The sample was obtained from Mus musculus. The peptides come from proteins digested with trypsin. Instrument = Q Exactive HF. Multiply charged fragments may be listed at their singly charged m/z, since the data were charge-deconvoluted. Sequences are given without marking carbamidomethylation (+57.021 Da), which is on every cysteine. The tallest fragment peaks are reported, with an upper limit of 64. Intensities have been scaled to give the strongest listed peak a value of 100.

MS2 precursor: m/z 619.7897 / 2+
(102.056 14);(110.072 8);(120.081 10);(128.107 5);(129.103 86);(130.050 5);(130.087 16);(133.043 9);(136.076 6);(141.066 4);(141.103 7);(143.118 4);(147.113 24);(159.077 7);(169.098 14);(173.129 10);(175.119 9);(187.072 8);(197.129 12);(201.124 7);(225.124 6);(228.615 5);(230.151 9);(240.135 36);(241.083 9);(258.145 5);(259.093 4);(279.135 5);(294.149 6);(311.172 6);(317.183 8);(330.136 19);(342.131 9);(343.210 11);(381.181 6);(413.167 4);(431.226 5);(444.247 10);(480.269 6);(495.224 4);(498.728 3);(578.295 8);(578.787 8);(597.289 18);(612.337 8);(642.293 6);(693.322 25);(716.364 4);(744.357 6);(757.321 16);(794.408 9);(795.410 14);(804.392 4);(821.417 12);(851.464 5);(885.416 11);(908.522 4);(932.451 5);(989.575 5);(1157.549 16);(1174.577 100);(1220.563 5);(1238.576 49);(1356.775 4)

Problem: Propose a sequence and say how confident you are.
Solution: [-17.0265]-QLEKDFNSM[+15.9949]K (confidence 0.99)

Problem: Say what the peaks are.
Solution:
102.06 → imm E
120.08 → imm F
129.10 → y1-H2O
130.09 → y1-NH3
147.11 → y1
197.13 → a2
225.12 → b2
230.15 → y2-CH4SO
294.15 → y2
317.18 → y3-CH4SO
381.18 → y3
431.23 → y4-CH4SO
495.22 → y4
498.73 → y8-H2O++
578.30 → y5-CH4SO
597.29 → b5
642.29 → y5
693.32 → y6-CH4SO
716.36 → a6
744.36 → b6
757.32 → y6
821.42 → y7-CH4SO
885.42 → y7
1238.58 → precursor